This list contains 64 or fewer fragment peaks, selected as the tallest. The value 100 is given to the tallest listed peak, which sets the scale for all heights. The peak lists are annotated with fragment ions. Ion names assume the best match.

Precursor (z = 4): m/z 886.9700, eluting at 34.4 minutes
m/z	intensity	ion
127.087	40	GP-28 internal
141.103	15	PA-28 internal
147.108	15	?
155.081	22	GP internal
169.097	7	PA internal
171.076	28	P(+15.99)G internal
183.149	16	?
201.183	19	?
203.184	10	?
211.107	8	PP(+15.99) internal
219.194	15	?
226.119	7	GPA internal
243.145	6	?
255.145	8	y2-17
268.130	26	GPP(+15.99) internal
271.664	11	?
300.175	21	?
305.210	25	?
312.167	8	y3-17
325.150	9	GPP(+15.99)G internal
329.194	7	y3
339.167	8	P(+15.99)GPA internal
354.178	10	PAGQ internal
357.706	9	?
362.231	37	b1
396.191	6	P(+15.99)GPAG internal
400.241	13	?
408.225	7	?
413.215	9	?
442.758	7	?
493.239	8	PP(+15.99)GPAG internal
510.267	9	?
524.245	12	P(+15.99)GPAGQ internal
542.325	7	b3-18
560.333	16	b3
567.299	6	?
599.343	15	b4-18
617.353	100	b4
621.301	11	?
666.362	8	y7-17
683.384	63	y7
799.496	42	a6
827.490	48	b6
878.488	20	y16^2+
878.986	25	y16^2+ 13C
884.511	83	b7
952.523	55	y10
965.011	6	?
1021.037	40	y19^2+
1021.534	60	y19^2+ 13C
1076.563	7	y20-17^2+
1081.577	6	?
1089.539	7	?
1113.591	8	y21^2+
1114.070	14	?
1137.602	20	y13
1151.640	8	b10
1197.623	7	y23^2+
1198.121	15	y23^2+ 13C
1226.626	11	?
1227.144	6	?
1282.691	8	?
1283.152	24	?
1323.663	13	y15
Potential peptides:
#1 (+304.21)-GPTGPIGPP(+15.99)GPAGQP(+15.99)GDK(+304.21)GEGGAP(+15.99)GVP(+15.99)GIAGPR 0.35

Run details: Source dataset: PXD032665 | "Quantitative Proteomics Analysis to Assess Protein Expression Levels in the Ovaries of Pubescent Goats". In terms of species, the sample is from Capra hircus. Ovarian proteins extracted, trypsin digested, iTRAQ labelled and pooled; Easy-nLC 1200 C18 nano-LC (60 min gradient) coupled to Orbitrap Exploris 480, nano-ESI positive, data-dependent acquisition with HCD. Experimental condition: strain: Anhui white goat; material: ovary; itraq mix: prepubertal and pubertal ovaries. The digestion used trypsin.